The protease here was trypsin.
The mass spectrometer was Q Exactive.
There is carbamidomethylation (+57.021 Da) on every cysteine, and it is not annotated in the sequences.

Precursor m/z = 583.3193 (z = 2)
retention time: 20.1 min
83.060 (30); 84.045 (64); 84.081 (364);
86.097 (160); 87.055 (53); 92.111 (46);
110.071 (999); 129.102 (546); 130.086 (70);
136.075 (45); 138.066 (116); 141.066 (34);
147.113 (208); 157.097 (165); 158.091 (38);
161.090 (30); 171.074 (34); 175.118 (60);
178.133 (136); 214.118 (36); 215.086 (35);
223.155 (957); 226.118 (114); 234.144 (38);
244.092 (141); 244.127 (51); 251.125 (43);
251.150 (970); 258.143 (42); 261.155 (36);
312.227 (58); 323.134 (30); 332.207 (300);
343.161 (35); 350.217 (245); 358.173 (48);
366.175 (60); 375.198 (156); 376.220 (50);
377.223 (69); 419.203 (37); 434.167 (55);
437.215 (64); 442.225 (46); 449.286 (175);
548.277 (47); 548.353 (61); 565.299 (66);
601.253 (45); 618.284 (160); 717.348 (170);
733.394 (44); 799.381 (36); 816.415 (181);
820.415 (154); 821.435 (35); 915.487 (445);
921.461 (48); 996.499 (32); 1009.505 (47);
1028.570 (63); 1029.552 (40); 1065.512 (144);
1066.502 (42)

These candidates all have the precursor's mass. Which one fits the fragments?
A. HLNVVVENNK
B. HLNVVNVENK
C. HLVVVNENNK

Best fit: C
Compare the matched b and y ions: 6 for A, 5 for B and 12 for C.

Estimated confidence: very high
Matched peaks:
- y1+ +K, 147.113
- y2+ +N, 261.155
- y3+ +N, 375.198
- y5+ +NE, 618.284
- y6+ +V, 717.348
- y7+ +V, 816.415
- y8+ +V, 915.487
- y9+ +L, 1028.570
- b2+ +HL, 251.150
- b3+ +V, 350.217
- b4+ +V, 449.286
- b5+ +V, 548.353
- y1-H2O+, 129.102
- y1-NH3+, 130.086
- y2-NH3+, 244.127
- y3-NH3+, 358.173
- y5-NH3+, 601.253
- b3-H2O+, 332.207
- a2+, 223.155
- int VN, 214.118
- int NE, 244.092
- int LVV, 312.227
- int VNE, 343.161
- imm(E-H2O), 84.045
- imm(K-NH3), 84.081
- imm(L/I), 86.097
- imm(N), 87.055
- imm(H), 110.071